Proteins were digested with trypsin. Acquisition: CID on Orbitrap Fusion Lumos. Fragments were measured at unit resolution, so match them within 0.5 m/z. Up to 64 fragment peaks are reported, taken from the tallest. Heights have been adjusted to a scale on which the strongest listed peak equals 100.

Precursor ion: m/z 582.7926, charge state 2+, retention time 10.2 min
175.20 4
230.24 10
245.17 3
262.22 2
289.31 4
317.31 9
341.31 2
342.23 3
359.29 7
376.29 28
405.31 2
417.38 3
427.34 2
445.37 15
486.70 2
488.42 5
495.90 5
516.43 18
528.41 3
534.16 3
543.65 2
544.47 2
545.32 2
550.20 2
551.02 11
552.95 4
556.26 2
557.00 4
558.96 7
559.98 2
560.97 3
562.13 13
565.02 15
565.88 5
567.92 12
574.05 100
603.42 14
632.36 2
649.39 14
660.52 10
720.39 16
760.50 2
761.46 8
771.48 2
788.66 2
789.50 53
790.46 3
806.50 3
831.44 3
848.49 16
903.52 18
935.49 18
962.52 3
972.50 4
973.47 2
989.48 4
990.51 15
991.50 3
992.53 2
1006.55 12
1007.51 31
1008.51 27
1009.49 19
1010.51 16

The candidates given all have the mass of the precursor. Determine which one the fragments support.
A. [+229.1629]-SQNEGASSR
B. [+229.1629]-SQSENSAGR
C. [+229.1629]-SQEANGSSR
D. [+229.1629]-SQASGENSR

(D)
How many b and y ions match? 9 for A, 6 for B, 9 for C and 15 for D.

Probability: 99%
What each peak is: y1 at 175.20, y2-NH3 at 245.17, y2 at 262.22, a1 at 289.31, b1 at 317.31, y3-NH3 at 359.29, y3 at 376.29, a2 at 417.38, b2-H2O at 427.34, b2 at 445.37, a3 at 488.42, b3 at 516.43, y5-H2O at 544.47, y5-NH3 at 545.32, precursor-H2O++ at 574.05, b4 at 603.42, y6 at 649.39, b5 at 660.52, y7 at 720.39, a6 at 761.46, b6-H2O at 771.48, b6 at 789.50, b6 isotope at 790.46, y8-NH3 at 831.44, y8 at 848.49, b7 at 903.52, a8 at 962.52, b8-H2O at 972.50, b8 at 990.51, b8 isotope at 991.50